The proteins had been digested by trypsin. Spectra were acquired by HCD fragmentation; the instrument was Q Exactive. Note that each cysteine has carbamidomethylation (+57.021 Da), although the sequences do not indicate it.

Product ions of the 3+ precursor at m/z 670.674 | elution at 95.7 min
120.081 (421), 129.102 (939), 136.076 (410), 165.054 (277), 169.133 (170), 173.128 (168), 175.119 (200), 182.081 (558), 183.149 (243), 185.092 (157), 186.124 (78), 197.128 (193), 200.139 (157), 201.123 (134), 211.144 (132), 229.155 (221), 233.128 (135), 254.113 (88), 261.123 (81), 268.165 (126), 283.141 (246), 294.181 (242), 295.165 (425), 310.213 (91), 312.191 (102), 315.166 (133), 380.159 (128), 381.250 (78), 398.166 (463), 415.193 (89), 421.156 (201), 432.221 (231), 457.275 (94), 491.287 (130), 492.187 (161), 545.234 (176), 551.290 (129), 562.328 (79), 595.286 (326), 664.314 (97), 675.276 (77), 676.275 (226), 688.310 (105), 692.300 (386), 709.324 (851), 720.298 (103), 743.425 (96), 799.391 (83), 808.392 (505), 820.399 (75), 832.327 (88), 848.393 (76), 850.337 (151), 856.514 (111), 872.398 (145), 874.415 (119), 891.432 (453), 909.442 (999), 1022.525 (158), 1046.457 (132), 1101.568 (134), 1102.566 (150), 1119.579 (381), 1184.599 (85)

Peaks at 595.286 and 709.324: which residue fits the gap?
Gap of 114.038 observed, consistent with residue mass 114.043 for asparagine (N).

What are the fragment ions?
- 120.081: Imm-F
- 136.076: Imm-Y
- 173.128: int TV-CO
- 175.119: y1
- 183.149: int PL-CO
- 200.139: b2
- 201.123: int TV
- 211.144: int PL
- 233.128: b5-NH3++
- 283.141: int PGQ
- 294.181: int PLT-H2O
- 312.191: int PLT
- 315.166: int TVN
- 398.166: int PGQD
- 415.193: y3-NH3
- 432.221: y3
- 545.234: int PGQDF
- 551.290: b10++
- 595.286: y4
- 692.300: y5-NH3
- 709.324: y5
- 808.392: y6
- 820.399: y13-NH3++
- 874.415: b8-NH3
- 891.432: b8
- 909.442: y7
- 1022.525: y8
- 1101.568: b10
- 1102.566: b10 M+1
- 1119.579: y9
- 1184.599: b11-H2O

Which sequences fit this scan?
AKPGQDFFPLTVNYQER
Confidence: very strong, 98%
Alternative assignments: n/a

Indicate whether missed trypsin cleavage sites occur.
There are none.

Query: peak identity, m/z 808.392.
The ion at m/z 808.392 is y6, corresponding to the last 6 residues (VNYQER), charge 1+.

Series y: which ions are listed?
y1, y3, y4, y5, y6, y7, y8 and y9.

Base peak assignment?
m/z 909.442 = y7; the last 7 residues (TVNYQER), charge 1+.